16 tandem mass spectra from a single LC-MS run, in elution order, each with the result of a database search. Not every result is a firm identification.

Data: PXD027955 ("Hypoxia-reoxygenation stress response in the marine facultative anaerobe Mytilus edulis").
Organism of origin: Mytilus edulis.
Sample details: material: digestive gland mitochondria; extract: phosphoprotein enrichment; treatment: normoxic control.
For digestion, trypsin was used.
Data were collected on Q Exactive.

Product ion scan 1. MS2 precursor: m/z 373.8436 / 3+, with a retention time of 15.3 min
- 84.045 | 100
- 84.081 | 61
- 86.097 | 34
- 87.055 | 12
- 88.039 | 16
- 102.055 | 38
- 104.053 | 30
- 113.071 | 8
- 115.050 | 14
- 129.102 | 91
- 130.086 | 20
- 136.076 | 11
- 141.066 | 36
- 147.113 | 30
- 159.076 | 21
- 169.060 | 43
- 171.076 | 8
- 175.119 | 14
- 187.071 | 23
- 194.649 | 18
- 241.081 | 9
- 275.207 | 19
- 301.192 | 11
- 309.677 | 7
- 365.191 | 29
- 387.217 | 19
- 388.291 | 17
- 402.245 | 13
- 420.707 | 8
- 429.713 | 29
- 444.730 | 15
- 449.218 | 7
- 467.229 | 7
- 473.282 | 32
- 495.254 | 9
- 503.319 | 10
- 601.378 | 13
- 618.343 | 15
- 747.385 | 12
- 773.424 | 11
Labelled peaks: 147.11 is y1, 275.21 is y2, 388.29 is y3, 194.65 is y3^2+, 503.32 is y4, 618.34 is y5, 309.68 is y5^2+, 747.39 is y6, 467.23 is y8^2+, 187.07 is b2, 129.10 is y1-18, 130.09 is y1-17, 365.19 is y6-18^2+, 429.71 is y7-18^2+, 169.06 is b2-18, 102.06 is a1, 159.08 is a2, 87.06 is internal-GG-28, 115.05 is internal-GG, 84.05 is imm. E-18, 84.08 is imm. K-17, 86.10 is imm. L/I, 88.04 is imm. D
Best candidate: EGGEEDDLKK
Match confidence: 99%
Close rivals: none
Calculated monoisotopic mass: 1118.5091 Da | Matched intensity: 72% | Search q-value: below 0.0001

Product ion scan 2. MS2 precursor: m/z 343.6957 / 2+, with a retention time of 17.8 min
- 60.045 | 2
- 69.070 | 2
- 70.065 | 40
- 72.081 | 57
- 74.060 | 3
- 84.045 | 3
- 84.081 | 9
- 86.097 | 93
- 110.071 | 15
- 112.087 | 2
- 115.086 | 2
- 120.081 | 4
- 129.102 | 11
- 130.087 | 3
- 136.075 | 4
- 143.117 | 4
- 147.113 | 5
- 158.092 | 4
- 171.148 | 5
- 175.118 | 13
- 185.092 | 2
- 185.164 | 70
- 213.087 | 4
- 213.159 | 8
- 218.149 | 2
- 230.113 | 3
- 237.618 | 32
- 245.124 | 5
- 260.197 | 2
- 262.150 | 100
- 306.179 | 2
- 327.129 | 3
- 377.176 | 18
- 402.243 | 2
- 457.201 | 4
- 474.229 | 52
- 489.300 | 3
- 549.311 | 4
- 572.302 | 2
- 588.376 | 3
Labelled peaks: -
Best candidate: unidentified

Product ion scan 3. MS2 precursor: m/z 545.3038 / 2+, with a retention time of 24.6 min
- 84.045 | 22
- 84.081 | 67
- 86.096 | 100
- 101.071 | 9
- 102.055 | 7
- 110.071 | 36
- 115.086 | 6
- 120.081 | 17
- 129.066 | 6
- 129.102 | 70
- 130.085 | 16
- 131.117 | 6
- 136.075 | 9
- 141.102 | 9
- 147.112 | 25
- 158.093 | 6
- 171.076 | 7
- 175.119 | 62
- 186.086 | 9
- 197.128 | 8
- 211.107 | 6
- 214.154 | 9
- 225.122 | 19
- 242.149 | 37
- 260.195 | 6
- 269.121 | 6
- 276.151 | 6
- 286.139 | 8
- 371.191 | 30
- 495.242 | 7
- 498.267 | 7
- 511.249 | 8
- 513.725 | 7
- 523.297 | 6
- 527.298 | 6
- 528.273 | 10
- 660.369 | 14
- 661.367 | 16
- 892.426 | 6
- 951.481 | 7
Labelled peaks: -
Best candidate: not identified

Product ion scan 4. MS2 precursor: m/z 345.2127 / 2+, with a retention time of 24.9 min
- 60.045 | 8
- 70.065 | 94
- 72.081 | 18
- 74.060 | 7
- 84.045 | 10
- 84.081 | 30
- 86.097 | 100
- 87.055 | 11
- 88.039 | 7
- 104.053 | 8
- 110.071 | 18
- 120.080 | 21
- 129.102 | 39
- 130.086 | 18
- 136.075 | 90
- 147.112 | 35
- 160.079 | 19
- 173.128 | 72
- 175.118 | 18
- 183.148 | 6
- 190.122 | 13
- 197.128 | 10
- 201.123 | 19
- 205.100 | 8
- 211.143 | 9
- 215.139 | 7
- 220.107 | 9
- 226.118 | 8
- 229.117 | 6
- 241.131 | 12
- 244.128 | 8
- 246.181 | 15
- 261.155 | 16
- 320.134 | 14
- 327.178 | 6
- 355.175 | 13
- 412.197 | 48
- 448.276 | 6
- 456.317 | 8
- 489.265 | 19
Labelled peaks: -
Best candidate: unassigned

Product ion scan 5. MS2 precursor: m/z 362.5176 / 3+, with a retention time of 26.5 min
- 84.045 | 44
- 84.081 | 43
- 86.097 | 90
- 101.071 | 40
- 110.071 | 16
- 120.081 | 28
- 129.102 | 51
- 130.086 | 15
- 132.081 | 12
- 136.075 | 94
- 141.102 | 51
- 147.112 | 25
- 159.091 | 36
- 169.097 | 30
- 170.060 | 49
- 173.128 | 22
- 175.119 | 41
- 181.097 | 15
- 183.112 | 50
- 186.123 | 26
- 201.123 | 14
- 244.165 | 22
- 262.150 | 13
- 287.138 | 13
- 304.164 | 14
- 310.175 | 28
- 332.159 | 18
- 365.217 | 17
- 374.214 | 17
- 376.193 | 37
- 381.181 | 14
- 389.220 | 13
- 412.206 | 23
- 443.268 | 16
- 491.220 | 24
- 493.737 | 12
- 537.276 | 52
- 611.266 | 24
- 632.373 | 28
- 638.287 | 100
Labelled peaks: -
Best candidate: none found

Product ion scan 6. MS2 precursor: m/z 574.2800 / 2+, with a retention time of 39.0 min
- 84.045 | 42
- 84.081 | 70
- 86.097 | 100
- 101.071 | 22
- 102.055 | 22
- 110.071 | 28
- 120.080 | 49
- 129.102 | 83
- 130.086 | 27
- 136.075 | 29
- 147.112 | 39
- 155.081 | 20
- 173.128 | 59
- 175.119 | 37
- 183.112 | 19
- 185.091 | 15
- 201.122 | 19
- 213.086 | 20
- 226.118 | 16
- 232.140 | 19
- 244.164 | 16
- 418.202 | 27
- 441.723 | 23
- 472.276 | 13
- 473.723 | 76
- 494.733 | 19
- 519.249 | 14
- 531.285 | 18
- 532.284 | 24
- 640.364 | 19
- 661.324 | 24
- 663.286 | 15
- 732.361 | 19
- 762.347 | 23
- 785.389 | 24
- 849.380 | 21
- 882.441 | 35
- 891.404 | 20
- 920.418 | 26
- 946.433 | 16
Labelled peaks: 175.12 is y1, 519.25 is y4, 762.35 is y6, 920.42 is y8, 84.05 is imm. E-18, 86.10 is imm. L/I, 101.07 is imm. Q, 102.06 is imm. E
Best candidate: INSAGWSQER
Match confidence: 55%
Close rivals: SIPGNM(+15.99)IGEGR at M+1 [20%]
The fragments do not clearly separate these candidates.

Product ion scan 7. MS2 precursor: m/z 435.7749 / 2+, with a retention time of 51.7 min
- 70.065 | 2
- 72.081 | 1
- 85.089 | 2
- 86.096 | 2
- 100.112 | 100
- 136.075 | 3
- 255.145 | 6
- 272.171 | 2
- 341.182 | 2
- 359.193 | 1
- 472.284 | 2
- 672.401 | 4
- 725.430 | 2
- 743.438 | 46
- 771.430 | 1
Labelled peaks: 272.17 is y2, 472.28 is y4, 255.15 is y2-17, 70.07 is imm. P, 86.10 is imm. L/I
Best candidate: LALTSIPR
Match confidence: 65%
Close rivals: none

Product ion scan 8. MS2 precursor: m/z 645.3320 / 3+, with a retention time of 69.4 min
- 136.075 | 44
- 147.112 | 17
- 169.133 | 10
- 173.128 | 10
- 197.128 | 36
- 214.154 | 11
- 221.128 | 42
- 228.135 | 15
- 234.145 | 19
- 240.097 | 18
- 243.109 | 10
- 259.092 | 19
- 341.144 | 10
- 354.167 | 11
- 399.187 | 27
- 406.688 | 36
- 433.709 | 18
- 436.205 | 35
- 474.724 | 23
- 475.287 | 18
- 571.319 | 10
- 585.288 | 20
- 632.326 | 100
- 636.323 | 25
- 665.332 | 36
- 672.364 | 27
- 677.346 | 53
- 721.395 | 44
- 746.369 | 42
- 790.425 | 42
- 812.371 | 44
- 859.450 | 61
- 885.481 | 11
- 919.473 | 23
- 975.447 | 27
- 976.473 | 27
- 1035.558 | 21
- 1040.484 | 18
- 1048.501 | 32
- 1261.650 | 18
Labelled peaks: -
Best candidate: not identified
Several fragments fit a peptide of similar m/z: VGHGSLNM(+15.99)YVLNPVSDSK (3+), giving 147.11 is y1, 234.15 is y2, 436.21 is y4, 632.33 is y6, 665.33 is b7, 746.37 is y7, 812.37 is b8, 859.45 is y8

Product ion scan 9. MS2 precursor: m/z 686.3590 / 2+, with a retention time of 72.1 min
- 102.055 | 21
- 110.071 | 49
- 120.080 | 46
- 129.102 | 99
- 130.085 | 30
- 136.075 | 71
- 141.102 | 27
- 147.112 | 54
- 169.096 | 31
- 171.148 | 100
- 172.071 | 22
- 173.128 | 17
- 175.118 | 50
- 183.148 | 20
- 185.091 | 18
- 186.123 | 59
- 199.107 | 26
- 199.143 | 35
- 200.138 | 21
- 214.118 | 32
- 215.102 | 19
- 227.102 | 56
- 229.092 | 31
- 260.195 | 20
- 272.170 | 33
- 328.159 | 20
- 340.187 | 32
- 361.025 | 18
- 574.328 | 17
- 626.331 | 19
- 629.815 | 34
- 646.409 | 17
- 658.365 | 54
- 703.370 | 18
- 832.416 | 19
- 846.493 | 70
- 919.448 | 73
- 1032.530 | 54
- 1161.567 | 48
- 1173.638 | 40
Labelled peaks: -
Best candidate: not identified

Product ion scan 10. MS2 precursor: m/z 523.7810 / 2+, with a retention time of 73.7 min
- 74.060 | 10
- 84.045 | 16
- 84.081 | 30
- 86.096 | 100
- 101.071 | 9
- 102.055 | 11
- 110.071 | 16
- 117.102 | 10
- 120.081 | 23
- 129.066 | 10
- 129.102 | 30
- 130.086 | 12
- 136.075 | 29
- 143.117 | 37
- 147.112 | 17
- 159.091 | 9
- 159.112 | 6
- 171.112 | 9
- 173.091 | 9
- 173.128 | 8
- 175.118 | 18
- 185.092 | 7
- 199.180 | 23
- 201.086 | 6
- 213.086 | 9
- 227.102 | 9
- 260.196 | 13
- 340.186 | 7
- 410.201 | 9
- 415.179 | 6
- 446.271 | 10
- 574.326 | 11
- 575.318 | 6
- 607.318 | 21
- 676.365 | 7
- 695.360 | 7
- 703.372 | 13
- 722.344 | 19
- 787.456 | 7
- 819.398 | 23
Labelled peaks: 147.11 is y1, 260.20 is y2, 201.09 is b2, 129.10 is y1-18, 130.09 is y1-17, 173.09 is a2, 84.05 is imm. E-18, 84.08 is imm. K-17, 86.10 is imm. L/I, 101.07 is imm. Q, 102.06 is imm. E
Best candidate: AEIDMVQIK
Match confidence: 40%
Close rivals: none

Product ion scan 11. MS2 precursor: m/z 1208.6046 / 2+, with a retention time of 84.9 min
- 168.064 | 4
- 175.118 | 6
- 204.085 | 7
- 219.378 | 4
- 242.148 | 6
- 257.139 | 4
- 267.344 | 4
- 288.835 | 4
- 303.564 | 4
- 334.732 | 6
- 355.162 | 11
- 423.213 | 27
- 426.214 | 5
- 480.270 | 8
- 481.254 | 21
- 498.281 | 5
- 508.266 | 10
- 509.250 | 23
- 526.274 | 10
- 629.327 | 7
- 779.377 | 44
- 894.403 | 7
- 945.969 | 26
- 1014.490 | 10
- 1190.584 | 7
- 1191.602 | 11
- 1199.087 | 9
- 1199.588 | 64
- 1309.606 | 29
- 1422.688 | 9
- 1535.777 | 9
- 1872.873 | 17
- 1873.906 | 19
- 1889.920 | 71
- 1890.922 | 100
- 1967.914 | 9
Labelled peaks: -
Best candidate: no peptide assigned

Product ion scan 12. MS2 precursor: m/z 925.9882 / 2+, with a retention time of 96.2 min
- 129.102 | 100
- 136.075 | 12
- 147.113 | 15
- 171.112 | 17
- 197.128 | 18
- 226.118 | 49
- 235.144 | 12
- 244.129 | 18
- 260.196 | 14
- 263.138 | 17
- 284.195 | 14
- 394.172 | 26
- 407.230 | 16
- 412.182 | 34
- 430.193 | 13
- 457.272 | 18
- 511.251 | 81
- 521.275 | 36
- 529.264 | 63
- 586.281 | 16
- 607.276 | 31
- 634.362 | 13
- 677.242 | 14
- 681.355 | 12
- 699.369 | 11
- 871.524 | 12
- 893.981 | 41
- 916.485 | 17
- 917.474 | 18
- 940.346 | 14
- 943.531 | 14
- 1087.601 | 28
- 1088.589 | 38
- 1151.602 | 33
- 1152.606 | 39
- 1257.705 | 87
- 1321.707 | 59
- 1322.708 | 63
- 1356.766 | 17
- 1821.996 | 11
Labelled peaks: -
Best candidate: no peptide assigned

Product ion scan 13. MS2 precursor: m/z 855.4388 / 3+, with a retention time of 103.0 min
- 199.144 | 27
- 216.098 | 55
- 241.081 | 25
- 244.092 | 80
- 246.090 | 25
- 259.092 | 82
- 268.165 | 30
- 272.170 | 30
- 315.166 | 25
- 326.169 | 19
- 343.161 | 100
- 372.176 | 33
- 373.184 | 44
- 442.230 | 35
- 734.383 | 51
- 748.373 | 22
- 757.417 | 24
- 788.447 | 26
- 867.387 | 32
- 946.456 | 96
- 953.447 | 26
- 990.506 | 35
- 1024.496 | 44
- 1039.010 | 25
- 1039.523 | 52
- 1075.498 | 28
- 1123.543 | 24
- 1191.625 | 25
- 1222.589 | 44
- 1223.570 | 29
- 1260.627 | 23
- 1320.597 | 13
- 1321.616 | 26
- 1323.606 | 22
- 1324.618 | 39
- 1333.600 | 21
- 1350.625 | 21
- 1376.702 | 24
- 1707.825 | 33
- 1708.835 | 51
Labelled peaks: -
Best candidate: no confident match

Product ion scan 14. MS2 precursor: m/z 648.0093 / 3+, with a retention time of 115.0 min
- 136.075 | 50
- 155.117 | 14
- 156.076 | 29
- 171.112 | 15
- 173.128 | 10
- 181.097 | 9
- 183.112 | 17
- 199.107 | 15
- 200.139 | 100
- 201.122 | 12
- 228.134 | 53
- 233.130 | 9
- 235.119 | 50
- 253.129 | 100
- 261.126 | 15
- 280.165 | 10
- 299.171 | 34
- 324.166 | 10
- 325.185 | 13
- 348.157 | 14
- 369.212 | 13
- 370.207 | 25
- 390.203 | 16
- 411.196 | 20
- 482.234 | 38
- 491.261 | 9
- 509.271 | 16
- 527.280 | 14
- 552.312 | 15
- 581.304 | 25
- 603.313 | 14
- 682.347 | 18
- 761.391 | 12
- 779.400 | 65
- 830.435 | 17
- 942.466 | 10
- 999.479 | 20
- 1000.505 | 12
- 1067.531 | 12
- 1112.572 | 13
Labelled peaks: -
Best candidate: no peptide assigned

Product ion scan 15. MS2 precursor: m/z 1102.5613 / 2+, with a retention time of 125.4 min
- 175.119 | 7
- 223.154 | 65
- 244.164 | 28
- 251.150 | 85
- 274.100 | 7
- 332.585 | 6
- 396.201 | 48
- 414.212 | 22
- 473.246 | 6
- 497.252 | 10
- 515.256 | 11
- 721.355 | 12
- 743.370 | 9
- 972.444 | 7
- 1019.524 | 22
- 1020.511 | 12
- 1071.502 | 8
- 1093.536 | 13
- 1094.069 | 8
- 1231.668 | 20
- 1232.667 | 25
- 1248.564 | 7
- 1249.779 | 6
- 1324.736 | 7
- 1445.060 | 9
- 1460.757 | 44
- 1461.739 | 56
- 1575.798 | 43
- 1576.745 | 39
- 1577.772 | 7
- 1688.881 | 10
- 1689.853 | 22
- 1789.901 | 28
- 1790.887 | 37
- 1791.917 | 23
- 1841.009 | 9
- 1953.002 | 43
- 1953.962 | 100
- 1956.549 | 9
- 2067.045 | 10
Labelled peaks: -
Best candidate: unknown

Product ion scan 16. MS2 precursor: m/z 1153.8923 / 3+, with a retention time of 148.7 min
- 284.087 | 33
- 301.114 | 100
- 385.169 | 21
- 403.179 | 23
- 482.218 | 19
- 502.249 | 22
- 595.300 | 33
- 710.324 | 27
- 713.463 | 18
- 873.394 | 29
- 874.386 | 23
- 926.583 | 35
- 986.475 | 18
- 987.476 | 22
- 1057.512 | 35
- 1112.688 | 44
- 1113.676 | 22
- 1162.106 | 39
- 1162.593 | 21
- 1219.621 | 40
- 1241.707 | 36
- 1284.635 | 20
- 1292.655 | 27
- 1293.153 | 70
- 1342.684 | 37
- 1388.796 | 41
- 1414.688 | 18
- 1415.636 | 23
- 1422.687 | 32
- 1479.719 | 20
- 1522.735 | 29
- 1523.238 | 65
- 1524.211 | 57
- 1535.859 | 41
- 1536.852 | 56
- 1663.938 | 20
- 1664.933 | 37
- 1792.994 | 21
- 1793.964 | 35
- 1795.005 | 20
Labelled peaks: -
Best candidate: no confident match